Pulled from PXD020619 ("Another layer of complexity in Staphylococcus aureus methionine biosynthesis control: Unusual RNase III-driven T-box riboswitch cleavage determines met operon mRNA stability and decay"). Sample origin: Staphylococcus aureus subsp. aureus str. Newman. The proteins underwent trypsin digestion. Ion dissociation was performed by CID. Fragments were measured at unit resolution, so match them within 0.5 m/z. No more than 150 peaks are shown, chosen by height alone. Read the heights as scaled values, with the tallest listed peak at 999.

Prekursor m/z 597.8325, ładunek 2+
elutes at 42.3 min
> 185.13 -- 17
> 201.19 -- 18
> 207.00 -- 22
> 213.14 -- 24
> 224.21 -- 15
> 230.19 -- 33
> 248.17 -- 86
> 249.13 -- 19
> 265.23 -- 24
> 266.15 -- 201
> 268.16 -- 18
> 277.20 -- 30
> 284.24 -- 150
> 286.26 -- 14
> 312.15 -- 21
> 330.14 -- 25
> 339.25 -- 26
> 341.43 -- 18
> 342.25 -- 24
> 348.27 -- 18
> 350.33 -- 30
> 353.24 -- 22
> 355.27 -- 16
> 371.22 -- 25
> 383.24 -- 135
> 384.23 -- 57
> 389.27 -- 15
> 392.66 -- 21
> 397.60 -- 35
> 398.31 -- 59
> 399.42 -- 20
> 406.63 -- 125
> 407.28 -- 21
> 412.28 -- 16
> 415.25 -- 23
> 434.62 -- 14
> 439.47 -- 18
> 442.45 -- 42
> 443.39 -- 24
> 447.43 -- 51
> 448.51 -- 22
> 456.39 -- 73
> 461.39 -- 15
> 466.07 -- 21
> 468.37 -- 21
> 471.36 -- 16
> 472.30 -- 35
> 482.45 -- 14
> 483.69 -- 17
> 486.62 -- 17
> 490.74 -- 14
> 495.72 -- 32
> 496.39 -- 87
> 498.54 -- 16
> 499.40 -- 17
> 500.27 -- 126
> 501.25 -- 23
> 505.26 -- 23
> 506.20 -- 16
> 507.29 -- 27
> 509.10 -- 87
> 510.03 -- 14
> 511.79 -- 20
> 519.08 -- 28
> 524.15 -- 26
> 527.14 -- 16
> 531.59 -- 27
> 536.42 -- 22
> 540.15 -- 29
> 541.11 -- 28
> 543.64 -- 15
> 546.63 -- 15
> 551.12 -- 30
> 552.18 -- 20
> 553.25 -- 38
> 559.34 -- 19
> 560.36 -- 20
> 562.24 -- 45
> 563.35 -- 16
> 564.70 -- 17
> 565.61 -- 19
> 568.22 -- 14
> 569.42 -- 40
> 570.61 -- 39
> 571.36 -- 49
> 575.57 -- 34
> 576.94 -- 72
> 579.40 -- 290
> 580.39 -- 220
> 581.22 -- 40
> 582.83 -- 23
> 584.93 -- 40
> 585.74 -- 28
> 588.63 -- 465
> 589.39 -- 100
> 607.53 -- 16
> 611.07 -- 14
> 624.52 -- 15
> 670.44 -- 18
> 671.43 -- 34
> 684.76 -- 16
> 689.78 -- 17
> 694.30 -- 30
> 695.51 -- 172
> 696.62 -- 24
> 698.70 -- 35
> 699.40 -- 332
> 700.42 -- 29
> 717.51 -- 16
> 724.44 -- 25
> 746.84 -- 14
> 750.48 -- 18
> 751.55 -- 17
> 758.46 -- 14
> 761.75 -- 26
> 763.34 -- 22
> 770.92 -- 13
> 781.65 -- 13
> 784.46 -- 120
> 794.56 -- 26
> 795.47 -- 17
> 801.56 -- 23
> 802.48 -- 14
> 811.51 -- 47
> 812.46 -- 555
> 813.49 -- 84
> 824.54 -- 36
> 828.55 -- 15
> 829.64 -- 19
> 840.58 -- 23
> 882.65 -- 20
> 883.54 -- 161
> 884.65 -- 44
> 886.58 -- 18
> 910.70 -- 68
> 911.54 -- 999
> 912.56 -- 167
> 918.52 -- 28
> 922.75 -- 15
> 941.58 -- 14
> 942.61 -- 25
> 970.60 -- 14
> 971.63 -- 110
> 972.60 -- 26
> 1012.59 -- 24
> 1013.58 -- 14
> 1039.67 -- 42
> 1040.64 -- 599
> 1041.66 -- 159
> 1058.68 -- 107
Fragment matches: 284.24 (y2 +EK(+8)) | 383.24 (y3 +V) | 496.39 (y4 +L) | 695.51 (y6 +AQ) | 824.54 (y7 +E) | 971.63 (y8 +F) | 371.22 (b3 +GR(+10)F) | 500.27 (b4 +E) | 571.36 (b5 +A) | 699.40 (b6 +Q) | 812.46 (b7 +L) | 911.54 (b8 +V) | 1040.64 (b9 +E) | 266.15 (y2-H2O) | 353.24 (b3-H2O) | 553.25 (b5-H2O) | 794.56 (b7-H2O) | 472.30 (a4) | 671.43 (a6) | 784.46 (a7) | 883.54 (a8) | 588.63 (prec-H2O(2+)) | 501.25 (b4+i) | 696.62 (y6+i) | 700.42 (b6+i) | 813.49 (b7+i) | 912.56 (b8+i) | 972.60 (y8+i) | 1041.66 (b9+i)
Likeliest peptide: GR(+10)FEAQLVEK(+8)
ID confidence: 0.99
Mods: a heavy SILAC label on R2 and a heavy SILAC label on K10; Formula: C40[13C]12H85N9[15N]6O16; Monoisotopic mass: 1193.6523 Da; Precursor error: -1.6 ppm; Share of listed intensity explained: 57%; Bonds covered: 8 of 9; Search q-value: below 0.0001; Measured neutral mass: 1193.650 Da; Stretches of unproven order: G1-R2